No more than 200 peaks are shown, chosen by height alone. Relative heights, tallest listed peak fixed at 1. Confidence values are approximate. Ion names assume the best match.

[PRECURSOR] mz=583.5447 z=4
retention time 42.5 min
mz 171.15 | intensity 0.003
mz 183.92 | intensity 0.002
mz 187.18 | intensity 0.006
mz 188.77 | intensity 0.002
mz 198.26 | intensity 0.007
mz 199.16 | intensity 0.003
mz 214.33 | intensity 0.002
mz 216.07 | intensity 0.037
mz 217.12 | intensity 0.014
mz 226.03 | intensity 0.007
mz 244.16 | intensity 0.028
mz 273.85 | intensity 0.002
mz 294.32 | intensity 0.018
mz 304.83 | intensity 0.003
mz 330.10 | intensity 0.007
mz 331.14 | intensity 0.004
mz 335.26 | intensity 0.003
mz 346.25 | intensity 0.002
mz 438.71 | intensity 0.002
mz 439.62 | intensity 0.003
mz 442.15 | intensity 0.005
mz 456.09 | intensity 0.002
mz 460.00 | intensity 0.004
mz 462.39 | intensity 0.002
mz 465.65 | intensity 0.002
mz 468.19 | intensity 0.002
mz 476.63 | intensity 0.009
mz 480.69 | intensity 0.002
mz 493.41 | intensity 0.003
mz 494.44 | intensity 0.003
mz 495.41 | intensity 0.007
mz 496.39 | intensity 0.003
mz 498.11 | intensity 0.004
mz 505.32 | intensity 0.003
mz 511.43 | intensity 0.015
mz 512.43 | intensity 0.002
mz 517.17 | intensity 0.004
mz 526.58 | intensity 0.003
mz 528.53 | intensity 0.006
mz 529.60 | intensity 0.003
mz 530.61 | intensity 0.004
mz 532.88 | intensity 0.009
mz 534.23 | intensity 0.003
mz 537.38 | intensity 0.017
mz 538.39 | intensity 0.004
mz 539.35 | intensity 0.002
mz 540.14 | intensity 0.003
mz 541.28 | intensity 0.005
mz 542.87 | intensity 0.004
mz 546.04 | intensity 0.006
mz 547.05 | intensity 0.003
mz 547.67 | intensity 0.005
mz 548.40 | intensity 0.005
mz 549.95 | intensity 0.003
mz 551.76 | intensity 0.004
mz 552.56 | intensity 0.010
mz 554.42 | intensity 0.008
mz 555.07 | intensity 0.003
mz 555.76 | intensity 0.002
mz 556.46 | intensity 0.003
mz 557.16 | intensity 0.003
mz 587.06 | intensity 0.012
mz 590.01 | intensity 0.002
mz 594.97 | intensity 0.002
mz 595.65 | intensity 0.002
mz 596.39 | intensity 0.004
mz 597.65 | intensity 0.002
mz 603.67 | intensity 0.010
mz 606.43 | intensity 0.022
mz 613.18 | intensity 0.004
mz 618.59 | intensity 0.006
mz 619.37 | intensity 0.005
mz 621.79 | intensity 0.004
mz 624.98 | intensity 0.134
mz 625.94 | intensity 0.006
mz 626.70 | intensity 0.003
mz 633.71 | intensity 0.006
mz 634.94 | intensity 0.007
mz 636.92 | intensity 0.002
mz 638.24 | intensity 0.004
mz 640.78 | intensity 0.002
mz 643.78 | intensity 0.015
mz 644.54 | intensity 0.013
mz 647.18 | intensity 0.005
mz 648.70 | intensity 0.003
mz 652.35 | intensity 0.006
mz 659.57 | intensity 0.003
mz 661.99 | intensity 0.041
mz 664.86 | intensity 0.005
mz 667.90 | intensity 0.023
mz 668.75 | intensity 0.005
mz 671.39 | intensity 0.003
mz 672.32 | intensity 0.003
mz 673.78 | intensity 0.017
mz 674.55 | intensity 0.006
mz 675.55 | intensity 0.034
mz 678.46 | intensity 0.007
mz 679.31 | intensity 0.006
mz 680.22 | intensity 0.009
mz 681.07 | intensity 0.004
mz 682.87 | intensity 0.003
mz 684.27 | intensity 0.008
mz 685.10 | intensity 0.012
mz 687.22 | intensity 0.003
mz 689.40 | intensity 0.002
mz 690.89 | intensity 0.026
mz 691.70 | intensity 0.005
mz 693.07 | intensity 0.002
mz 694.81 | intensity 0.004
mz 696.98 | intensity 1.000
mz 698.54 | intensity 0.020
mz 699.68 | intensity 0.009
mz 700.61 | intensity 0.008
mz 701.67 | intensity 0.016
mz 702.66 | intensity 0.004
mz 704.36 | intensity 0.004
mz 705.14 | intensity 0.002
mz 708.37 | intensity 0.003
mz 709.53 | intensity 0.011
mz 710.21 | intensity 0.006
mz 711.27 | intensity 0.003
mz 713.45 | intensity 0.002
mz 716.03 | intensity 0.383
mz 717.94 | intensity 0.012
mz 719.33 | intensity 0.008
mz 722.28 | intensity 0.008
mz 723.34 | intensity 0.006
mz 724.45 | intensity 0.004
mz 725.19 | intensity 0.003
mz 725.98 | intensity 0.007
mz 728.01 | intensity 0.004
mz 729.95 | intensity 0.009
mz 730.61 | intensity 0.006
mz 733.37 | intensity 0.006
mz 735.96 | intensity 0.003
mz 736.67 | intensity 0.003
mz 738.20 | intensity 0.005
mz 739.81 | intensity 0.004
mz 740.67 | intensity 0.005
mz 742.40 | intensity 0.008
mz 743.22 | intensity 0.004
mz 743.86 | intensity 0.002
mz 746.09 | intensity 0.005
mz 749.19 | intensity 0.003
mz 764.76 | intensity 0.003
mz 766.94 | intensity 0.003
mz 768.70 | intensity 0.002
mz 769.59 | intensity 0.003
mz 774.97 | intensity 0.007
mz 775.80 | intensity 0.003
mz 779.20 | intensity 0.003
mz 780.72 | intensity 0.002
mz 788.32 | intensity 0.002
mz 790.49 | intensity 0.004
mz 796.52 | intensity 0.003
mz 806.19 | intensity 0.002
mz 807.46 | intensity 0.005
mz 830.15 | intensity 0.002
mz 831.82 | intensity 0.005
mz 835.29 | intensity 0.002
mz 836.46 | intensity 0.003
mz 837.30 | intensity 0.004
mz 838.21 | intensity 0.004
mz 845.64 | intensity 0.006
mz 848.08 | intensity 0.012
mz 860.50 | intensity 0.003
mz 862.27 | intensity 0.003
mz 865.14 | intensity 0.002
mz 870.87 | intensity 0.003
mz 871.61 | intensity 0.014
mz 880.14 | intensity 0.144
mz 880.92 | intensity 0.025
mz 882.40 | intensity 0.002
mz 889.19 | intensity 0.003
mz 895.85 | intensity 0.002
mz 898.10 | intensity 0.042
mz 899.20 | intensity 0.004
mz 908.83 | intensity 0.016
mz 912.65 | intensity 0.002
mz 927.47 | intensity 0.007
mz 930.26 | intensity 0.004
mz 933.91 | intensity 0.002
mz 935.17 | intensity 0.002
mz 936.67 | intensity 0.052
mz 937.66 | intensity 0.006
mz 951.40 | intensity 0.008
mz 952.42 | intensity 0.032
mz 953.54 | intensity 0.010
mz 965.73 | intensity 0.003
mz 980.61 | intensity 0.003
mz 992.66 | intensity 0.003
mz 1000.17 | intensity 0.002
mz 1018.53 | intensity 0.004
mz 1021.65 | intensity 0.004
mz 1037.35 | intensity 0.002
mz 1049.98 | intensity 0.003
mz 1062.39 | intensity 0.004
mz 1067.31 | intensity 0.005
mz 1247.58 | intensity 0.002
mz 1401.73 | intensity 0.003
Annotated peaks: {"216.07": "a(2)", "244.16": "b(2)", "624.98": "y(15)+++", "667.90": "y(16)+++", "696.98": "y(17)+++", "880.14": "y(14)++", "936.67": "y(15)++"}
Assignment: [Carbamidomethyl]-SVSELPIM[Oxidation]HQDWLNGKEFK [unlikely, 30%]
Precursor neutral mass: 2330.150 Da

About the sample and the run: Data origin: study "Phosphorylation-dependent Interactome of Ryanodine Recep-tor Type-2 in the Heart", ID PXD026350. organism=Mus musculus. Sample details: material: heart ventricle lysate. Protein digestion was performed with trypsin. Instrument and fragmentation method: LTQ Orbitrap Discovery, CID. The fragment scans are low resolution (about ±0.5 m/z).